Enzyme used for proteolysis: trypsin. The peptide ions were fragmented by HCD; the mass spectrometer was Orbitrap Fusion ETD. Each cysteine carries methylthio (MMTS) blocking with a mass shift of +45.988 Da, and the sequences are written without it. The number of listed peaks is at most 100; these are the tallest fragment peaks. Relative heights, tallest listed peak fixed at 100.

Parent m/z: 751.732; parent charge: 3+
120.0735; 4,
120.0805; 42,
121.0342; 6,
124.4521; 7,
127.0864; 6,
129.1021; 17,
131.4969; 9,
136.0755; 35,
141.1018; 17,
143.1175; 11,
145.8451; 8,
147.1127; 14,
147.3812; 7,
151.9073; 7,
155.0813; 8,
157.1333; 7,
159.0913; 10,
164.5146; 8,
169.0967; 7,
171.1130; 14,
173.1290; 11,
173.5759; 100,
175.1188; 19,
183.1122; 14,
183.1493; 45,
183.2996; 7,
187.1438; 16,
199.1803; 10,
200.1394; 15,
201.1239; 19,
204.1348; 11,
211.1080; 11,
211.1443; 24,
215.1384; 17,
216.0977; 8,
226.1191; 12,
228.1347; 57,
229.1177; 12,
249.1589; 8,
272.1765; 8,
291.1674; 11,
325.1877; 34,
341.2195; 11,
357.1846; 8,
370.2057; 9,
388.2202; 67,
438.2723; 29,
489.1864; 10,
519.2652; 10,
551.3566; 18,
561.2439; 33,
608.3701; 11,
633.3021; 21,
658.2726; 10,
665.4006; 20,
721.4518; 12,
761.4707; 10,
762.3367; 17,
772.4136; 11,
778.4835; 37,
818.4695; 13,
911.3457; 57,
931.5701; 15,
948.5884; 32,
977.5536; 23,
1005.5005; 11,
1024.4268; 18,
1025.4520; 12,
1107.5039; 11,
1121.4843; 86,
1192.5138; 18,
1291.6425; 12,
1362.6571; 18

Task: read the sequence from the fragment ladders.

At charge 3+, a precursor m/z of 751.732 gives a neutral mass of 2252.174 Da.

With water plus a proton (19.018) as the starting point, the y ladder from the C-terminus reads:
y1 147.1127: +128.0949 = K
y2 204.1348: +57.0221 = G
y3 291.1674: +87.0326 = S
y4 388.2202: +97.0528 = P
y5 519.2652: +131.0450 = M
y6 633.3021: +114.0369 = N
y8 911.3457: +278.0436 = perhaps C(+45.99) + E (order unknown)
y9 1024.4268: +113.0811 = L/I
y10 1121.4843: +97.0575 = P
y11 1192.5138: +71.0295 = A
Delta mass, final y ion to intact peptide (MH+): 1060.67 = unidentified residues

b series (read from the N-terminus; start 1.007, a proton):
b2 228.1347: +227.1274 = perhaps A + R, or L/I + N, or Q + V (order unknown)
b3 341.2195: +113.0848 = L/I
b4 438.2723: +97.0528 = P
b5 551.3566: +113.0843 = L/I
b6 665.4006: +114.0440 = N
b7 778.4835: +113.0829 = L/I
b9 948.5884: +170.1049 = perhaps A + V, or G + L/I (order unknown)

Joining the ladders at b 948.5884 and y 1192.5138: 113.09 = L/I

Result: (227.1274 Da)LPLNL(170.1049 Da)LAPL(278.0436 Da)NMPSGK, incomplete where a mass is shown. L = Leu or Ile.

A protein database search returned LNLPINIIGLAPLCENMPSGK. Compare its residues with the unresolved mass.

LN weighs 227.127, for the gap of 227.1274.
IG weighs 170.106, for the gap of 170.1049.
C(mmts)E weighs 278.039, for the gap of 278.0436.
Total: 2252.173 Da calculated, 2252.174 Da from the precursor.

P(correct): 0.99
Peak identities:
147.1127	y1
204.1348	y2
291.1674	y3
388.2202	y4
519.2652	y5
633.3021	y6
911.3457	y8
1024.4268	y9
1121.4843	y10
561.2439	y10²⁺
1192.5138	y11
228.1347	b2
341.2195	b3
438.2723	b4
551.3566	b5
665.4006	b6
778.4835	b7
948.5884	b9
129.1021	y1-H2O
370.2057	y4-H2O
211.1080	b2-NH3
931.5701	b9-NH3
200.1394	a2
141.1018	int(AP-CO)
143.1175	int(IG-CO)
169.0967	int(AP)
171.1130	int(IG)
183.1493	int(LP-CO)
211.1443	int(LP)
325.1877	int(NLP)
489.1864	int(PLCE)